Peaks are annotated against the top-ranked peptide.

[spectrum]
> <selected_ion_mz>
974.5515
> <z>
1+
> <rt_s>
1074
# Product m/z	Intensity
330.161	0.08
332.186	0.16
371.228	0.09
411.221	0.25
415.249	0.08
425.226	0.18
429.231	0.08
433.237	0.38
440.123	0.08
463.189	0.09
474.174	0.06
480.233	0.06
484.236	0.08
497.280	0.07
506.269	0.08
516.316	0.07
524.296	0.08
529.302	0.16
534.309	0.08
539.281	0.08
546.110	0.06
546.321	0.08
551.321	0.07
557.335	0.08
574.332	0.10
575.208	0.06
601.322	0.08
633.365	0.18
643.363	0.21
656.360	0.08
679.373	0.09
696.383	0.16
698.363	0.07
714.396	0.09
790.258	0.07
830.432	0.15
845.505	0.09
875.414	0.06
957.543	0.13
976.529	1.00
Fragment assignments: y(3) +ANK 332.19, y(4) +T 433.24, y(5) +I 546.32, y(8) +LVS 845.51, b(4) 429.23, b(6) +IT 643.36, b(7) +A 714.40, y(5)-NH3 529.30, b(4)-H2O 411.22, b(5)-H2O 524.30, b(7)-H2O 696.38
Best match: ELVSITANK 99%
Modified residues: none
Molecular formula: C42H75N11O15
Explained intensity: 33%
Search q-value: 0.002
Protein: Serine hydroxymethyltransferase, mitochondrial (SHMT2, P34897)
Measured neutral mass: 973.544 Da
Stretches of unproven order: L2-S4, N8-K9

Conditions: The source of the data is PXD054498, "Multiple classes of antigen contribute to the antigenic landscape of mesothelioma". Derived from Homo sapiens. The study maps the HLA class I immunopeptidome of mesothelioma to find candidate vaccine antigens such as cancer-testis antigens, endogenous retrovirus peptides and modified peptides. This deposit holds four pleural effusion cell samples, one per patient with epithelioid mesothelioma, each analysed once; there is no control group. Recorded for this sample: material: pleural effusion cells; clinical group: epithelioid malignant pleural mesothelioma; extract: HLA class I peptides (W6/32 immunoprecipitation). Data were acquired on peptides that had not been treated with a protease. MS instrument: Bruker Daltonics timsTOF series.